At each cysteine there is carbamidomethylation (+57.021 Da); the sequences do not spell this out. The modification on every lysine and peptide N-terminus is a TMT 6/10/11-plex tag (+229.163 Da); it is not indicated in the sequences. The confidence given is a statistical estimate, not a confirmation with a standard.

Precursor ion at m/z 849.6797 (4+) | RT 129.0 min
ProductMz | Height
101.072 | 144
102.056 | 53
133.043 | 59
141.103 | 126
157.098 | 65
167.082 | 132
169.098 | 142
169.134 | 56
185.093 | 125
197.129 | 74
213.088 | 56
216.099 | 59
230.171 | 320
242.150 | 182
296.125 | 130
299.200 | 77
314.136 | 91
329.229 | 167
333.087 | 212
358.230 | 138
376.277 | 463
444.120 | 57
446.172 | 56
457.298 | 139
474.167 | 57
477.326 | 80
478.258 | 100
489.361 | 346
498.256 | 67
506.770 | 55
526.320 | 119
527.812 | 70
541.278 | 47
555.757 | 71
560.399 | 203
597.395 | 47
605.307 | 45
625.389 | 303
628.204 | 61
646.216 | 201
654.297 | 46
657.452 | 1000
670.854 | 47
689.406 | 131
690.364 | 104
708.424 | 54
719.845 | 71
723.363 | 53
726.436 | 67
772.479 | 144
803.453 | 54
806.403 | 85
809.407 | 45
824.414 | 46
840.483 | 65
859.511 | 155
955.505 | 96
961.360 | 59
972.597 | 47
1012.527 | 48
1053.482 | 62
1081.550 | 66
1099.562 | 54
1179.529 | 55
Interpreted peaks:
* 376.277 = y1
* 489.361 = y2
* 560.399 = y3
* 657.452 = y4
* 329.229 = y4(2+)
* 772.479 = y5
* 859.511 = y6
* 972.597 = y7
* 809.407 = y13(2+)
* 358.230 = b1
* 457.298 = b2
* 723.363 = b4
* 824.414 = b5
* 1053.482 = b7
* 526.320 = b3-98
* 625.389 = b4-98
* 726.436 = b5-98
* 806.403 = b5-18
* 840.483 = b6-98
* 955.505 = b7-98
* 1012.527 = b8-98
* 1099.562 = b9-98
* 1179.529 = b9-18
* 141.103 = internal-PA-28
* 157.098 = internal-PS-28
* 167.082 = internal-PS-18
* 169.098 = internal-PA
* 169.134 = internal-VP-28
* 185.093 = internal-PS
* 197.129 = internal-VP
* 213.088 = internal-DP
* 216.099 = internal-TN
* 242.150 = internal-QL
* 296.125 = internal-PSE-18
* 314.136 = internal-PSE
* 333.087 = internal-CGD
* 446.172 = internal-CGDL
* 474.167 = internal-PSEC
* 646.216 = internal-PSECGD
* 101.072 = imm Q
* 102.056 = imm E
* 133.043 = imm C(cam)
* 230.171 = intact tag
Ranking:
  QVS(+79.97)VTNDGSQLGALVPSECGDLSDPALK (prob. 0.99)
Modifications: phosphorylation on S3; Calculated monoisotopic mass: 3394.6733 Da; Bonds covered: 13 of 27; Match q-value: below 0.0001; Protein match: IQ motif and SEC7 domain-containing protein 1 (Iqsec1, Q8R0S2); Species: Mus musculus; Precursor neutral mass: 3394.690 Da

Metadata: Source species: Mus musculus. Sample details: method: TMT labelled, phosphopeptide enrichment, LC-MS/MS. Cleavage enzyme: trypsin. Peptides were fragmented with HCD.